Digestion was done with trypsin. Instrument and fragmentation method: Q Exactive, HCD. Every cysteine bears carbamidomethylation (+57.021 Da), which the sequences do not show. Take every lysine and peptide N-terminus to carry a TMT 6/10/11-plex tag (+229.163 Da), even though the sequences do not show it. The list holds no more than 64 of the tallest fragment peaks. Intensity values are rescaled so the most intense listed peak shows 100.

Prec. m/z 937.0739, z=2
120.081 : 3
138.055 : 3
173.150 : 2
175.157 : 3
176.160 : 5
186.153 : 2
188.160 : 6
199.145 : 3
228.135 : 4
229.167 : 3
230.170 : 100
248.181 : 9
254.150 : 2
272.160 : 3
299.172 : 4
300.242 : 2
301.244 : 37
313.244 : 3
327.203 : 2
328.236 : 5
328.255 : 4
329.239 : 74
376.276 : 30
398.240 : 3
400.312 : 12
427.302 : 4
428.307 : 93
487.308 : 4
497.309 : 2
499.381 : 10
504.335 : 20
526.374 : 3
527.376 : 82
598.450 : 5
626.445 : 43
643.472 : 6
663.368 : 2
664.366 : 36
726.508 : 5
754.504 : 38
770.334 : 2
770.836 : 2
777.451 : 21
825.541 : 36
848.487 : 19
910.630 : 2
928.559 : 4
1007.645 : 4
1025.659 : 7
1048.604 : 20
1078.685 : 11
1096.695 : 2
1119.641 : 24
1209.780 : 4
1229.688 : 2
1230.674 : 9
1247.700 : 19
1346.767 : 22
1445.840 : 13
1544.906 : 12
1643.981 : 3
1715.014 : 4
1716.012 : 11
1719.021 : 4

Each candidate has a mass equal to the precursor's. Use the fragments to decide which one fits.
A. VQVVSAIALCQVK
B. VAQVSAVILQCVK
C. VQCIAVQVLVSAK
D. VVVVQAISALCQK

D, that is, VVVVQAISALCQK. Matched b and y ions stand at 3 for A, 3 for B, 4 for C and 20 for D.

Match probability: 0.99
What each peak is: y1 +K at 376.28; y2 +Q at 504.34; y3 +C at 664.37; y4 +L at 777.45; y5 +A at 848.49; y7 +IS at 1048.60; y8 +A at 1119.64; y9 +Q at 1247.70; y10 +V at 1346.77; y11 +V at 1445.84; y12 +V at 1544.91; b1 +V at 329.24; b2 +V at 428.31; b3 +V at 527.38; b4 +V at 626.45; b5 +Q at 754.50; b6 +A at 825.54; b8 +IS at 1025.66; b9 +A at 1096.70; b10 +L at 1209.78; y2-NH3 at 487.31; y9-H2O at 1229.69; y9-NH3 at 1230.67; b8-H2O at 1007.65; b9-H2O at 1078.69; a1 at 301.24; a2 at 400.31; a3 at 499.38; a4 at 598.45; a5 at 726.51; precursor-NH3++ at 928.56; int. VV at 199.15; int. VQ at 228.14; int. AIS-H2O at 254.15; int. AIS at 272.16; int. VQA at 299.17; int. VVQ at 327.20; int. VVQA at 398.24; whole tag at 230.17